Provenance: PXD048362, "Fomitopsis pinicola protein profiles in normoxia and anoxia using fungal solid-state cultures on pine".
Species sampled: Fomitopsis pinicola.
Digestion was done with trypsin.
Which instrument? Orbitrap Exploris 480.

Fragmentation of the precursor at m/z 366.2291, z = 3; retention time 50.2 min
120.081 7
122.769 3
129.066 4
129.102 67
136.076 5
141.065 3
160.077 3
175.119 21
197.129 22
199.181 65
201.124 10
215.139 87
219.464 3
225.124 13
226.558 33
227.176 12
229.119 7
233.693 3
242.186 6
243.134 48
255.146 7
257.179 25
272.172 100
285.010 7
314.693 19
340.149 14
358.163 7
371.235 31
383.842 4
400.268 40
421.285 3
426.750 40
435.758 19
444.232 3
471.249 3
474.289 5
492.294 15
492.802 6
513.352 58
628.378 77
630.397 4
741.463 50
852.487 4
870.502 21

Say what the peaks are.
y(1) 175.119
a(2) 199.181
LD-CO internal 201.124
LE-CO internal 215.139
LE-H2O internal 225.124
b(2) 227.176
LD internal 229.119
LK internal 242.186
LE internal 243.134
y(2)-NH3 255.146
y(4)^2+ 257.179
y(2) 272.172
y(5)^2+ 314.693
ELD-H2O internal 340.149
ELD internal 358.163
y(6)^2+ 371.235
y(3) 400.268
y(7)-H2O^2+ 426.750
y(7)^2+ 435.758
LELD internal 471.249
y(8)^2+ 492.294
y(4) 513.352
y(5) 628.378
y(6) 741.463
y(7)-H2O 852.487
y(7) 870.502

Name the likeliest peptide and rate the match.
LLELDLKPR (0.99)

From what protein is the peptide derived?
dihydroxy-acid dehydratase (DAEQUDRAFT_686629, A0A165SMI4, Daedalea quercina), residues 273 to 281; the same sequence is also encoded elsewhere (other genes: 1).

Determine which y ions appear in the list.
y1, y2, y3, y4, y5, y6, y7 and y8.

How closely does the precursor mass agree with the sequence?
Calc. m/z 366.2290, error +0.3 ppm.

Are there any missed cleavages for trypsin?
Missed sites: 0.